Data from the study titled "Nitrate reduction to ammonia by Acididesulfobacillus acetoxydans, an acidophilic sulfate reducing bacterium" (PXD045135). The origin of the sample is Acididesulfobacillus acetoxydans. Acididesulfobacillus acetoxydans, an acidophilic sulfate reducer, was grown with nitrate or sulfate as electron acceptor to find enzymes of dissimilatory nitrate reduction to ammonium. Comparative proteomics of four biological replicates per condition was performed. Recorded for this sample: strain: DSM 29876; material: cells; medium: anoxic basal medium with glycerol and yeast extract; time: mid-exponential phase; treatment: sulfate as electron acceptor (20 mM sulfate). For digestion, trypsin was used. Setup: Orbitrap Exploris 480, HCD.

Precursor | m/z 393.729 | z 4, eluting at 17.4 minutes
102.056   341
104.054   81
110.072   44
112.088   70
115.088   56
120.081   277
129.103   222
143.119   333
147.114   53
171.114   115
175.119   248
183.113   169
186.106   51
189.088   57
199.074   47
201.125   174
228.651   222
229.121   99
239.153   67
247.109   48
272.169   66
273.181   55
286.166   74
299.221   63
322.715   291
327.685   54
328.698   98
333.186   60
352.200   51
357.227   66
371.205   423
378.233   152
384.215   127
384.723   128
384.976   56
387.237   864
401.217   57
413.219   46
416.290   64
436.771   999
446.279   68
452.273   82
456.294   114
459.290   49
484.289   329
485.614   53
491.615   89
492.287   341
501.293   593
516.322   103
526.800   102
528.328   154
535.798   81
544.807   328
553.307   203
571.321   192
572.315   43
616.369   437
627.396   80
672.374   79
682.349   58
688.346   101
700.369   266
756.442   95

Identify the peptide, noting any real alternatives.
VRDLSEVEVTRLR
Est. probability: 99%

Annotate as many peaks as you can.
102.056: immonium E, 112.088: immonium R-NH3, 175.119: y1, 183.113: internal LS-H2O, 186.106: b3^2, 201.125: internal LS, 229.121: internal DL, 239.153: b2-NH3, 273.181: y4^2, 286.166: b5^2, 322.715: y5^2, 357.227: internal VTR, 371.205: b3, 378.233: y6-H2O^2, 387.237: y6^2, 436.771: y7^2, 456.294: a4, 484.289: b4, 491.615: y12^3, 492.287: y8-H2O^2, 501.293: y8^2, 528.328: y4-NH3, 535.798: y9-H2O^2, 544.807: y9^2, 553.307: b5-H2O, 571.321: b5, 627.396: y5-NH3, 672.374: a6, 682.349: b6-H2O, 700.369: b6, 756.442: y6-NH3